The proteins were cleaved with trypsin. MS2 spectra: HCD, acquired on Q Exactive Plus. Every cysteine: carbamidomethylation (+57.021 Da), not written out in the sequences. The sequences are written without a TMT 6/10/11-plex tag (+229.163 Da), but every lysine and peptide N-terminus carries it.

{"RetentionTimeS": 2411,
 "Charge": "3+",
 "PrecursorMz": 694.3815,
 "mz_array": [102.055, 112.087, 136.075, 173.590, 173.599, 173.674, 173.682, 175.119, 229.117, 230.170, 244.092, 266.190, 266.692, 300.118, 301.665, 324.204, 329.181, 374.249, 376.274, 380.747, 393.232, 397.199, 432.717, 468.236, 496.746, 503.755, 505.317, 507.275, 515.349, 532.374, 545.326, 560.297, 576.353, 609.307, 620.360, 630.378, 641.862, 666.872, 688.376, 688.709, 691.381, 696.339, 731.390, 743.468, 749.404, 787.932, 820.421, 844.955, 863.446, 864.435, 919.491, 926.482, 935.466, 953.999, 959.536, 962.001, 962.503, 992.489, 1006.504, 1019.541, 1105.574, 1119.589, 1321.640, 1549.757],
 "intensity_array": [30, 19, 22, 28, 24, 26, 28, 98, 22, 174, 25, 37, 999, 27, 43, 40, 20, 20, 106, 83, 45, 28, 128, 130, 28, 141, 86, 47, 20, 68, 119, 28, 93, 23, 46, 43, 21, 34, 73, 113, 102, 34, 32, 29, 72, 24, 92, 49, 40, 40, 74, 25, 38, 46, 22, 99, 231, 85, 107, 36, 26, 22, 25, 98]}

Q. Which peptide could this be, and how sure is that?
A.
- YNIENELSELDKR: confident, 99%

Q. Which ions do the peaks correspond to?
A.
m/z 175.119: y1
m/z 532.374: y2
m/z 266.692: y2²⁺
m/z 324.204: y3²⁺
m/z 380.747: y4²⁺
m/z 545.326: y7²⁺
m/z 666.872: y9²⁺
m/z 731.390: y10²⁺
m/z 787.932: y11²⁺
m/z 844.955: y12²⁺
m/z 393.232: b1
m/z 507.275: b2
m/z 620.360: b3
m/z 749.404: b4
m/z 863.446: b5
m/z 992.489: b6
m/z 1105.574: b7
m/z 1321.640: b9
m/z 1549.757: b11
m/z 515.349: y2-NH3
m/z 630.378: y3-NH3
m/z 743.468: y4-NH3
m/z 959.536: y6-NH3
m/z 688.376: parent-H2O³⁺
m/z 688.709: parent-NH3³⁺
m/z 229.117: int. LD
m/z 244.092: int. EN
m/z 102.055: imm(E)
m/z 112.087: imm(R-NH3)
m/z 136.075: imm(Y)
m/z 230.170: cleaved tag

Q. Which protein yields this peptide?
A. ATP synthase subunit b (atpF, A0A6P1ZK30), residues 74 to 86.

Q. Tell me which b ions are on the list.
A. b1, b2, b3, b4, b5, b6, b7, b9 and b11.

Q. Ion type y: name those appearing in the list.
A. y1, y2, y3, y4, y7, y9, y10, y11 and y12.